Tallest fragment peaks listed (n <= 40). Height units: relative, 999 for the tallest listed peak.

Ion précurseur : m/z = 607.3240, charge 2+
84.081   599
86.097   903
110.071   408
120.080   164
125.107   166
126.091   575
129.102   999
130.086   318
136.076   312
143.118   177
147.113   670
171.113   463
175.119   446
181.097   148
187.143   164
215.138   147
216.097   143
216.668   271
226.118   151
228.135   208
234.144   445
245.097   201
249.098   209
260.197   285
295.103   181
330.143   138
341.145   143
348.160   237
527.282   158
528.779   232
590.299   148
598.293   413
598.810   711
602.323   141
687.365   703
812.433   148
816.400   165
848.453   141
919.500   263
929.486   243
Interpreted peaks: 129.102 is y1-H2O | 86.097 is immonium L/I | 598.810 is p-NH3^2 | 687.365 is y6 | 147.113 is y1 | 84.081 is immonium K-NH3 | 171.113 is b1 | 234.144 is y2 | 130.086 is y1-NH3 | 929.486 is y8 | 143.118 is a1 | 816.400 is y7 | 527.282 is b4 | 341.145 is internal PEN
Potential peptides:
* [Acetyl]-KNLEPENLSK (highly likely)
Elemental formula: C52H88N14O19
Precursor mass error: -1.3 ppm
Share of listed intensity explained: 53%
Bonds covered: 6 of 9
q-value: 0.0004
Organism: Mus musculus
Measured neutral mass: 1212.633 Da
Residues the ladder does not order: P5-L8

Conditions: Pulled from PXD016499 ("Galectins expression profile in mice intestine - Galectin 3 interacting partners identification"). The sample was obtained from Mus musculus. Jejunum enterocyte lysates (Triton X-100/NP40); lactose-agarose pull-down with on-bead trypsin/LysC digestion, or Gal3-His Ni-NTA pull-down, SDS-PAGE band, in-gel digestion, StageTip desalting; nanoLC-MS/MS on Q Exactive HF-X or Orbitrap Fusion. Recorded for this sample: strain: C57BL/6; material: jejunum enterocytes. The digest was prepared with trypsin. Ions fragmented via HCD.